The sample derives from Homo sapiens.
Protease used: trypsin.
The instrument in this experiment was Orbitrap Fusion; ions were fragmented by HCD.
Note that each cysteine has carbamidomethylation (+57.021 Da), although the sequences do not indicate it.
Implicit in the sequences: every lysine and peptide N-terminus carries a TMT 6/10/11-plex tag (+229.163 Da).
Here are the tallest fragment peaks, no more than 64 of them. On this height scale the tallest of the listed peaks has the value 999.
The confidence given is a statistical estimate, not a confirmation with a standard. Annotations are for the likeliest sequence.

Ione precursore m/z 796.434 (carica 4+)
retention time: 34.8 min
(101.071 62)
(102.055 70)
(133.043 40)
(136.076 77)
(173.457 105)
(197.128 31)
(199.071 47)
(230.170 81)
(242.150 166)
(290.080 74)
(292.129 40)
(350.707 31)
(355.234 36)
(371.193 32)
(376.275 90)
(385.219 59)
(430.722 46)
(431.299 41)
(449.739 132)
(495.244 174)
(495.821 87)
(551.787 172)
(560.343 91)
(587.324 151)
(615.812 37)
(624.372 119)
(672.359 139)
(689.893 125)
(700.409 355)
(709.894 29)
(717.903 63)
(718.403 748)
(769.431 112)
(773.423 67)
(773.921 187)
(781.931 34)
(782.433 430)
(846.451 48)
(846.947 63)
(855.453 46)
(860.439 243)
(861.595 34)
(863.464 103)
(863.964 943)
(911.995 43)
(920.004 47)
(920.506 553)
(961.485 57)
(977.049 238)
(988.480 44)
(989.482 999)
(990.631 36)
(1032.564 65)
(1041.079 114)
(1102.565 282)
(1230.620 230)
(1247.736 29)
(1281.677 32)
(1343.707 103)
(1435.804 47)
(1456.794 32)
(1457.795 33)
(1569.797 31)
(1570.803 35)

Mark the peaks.
y1 376.275 | y3 861.595 | y3^2 431.299 | y4 990.631 | y4^2 495.821 | y5^2 560.343 | y6 1247.736 | y6^2 624.372 | y7^2 689.893 | y8 1435.804 | y8^2 718.403 | y9^2 782.433 | y10^2 863.964 | y11^2 920.506 | y12^2 977.049 | y13^2 1041.079 | b3 587.324 | b4 700.409 | b5 860.439 | b6 989.482 | b7 1102.565 | b8 1230.620 | b9 1343.707 | b10 1456.794 | y8-NH3^2 709.894 | y9-H2O^2 773.423 | y9-NH3^2 773.921 | y10-NH3^2 855.453 | y11-NH3^2 911.995 | y13-NH3^2 1032.564 | a6 961.485 | int(LQ) 242.150 | int(CE) 290.080 | int(YQ) 292.129 | int(LQL) 355.234 | int(ELQ) 371.193 | immonium Q 101.071 | immonium E 102.055 | immonium C(cam) 133.043 | immonium Y 136.076 | tag ion 230.170 | b10 isotope 1457.795

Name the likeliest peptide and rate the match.
LEDLCELQLLYQGMQEEQKK
Probability: 99%

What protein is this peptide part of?
Coiled-coil domain-containing protein 136 (CCDC136, Q96JN2), residues 608 to 627.

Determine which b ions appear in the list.
b3, b4, b5, b6, b7, b8, b9 and b10.